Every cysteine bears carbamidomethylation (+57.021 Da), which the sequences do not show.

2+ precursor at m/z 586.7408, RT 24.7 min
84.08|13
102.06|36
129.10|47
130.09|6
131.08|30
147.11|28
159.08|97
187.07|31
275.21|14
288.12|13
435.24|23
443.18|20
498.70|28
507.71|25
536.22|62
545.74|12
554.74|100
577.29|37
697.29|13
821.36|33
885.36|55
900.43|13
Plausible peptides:
1. TGEGMM[Oxidation]DCKK, likely
2. TGEGM[Oxidation]MDCKK, long shot
The peaks do not settle the modification site.
Source protein: Elongation factor Ts (tsf, Q88MH9); Residues: 16-25; Protein's organism: Pseudomonas putida
What each peak is for the leading candidate: 84.08 [immonium K-NH3] | 102.06 [immonium E] | 129.10 [y1-H2O] | 130.09 [y1-NH3] | 131.08 [a2] | 147.11 [y1] | 159.08 [b2] | 187.07 [internal GE] | 275.21 [y2] | 288.12 [b3] | 435.24 [y3] | 443.18 [y7(2+)] | 498.70 [y8-H2O(2+)] | 507.71 [y8(2+)] | 536.22 [y9(2+)] | 554.74 [precursor-CH4SO(2+)] | 697.29 [y5] | 821.36 [y7-CH4SO] | 885.36 [y7]

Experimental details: The sample under study is from Pseudomonas putida KT2440. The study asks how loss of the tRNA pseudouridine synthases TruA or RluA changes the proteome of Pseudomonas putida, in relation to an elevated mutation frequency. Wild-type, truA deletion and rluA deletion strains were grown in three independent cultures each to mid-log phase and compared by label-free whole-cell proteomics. Experimental condition: strain: PaW85 (KT2440 isogenic); material: whole cells; genotype: rluA deletion; medium: M9 glucose + casamino acids; time: mid-log phase. The sample was digested using trypsin. Measurements were performed with LTQ Orbitrap XL as the instrument.